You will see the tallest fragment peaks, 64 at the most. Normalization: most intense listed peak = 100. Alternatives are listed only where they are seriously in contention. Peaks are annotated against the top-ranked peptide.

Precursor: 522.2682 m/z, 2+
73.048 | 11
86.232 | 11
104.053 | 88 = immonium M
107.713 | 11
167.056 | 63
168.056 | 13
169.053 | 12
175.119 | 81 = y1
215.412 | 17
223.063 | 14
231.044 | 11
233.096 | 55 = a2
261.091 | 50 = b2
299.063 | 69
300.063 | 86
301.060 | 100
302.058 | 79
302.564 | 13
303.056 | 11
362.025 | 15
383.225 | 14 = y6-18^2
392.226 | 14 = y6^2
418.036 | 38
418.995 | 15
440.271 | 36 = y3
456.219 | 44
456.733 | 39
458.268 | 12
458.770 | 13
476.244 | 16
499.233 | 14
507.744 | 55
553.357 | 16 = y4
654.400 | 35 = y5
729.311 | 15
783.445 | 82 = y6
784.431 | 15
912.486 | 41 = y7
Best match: MEETLHKR, 0.99
PTMs: none
Bonds covered: 6 of 7
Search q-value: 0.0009
Observed mass: 1042.522 Da
Residues whose order the peaks leave open: H6-K7

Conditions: Peptides were produced with trypsin as the protease. The experiment used Q Exactive HF as its mass spectrometer.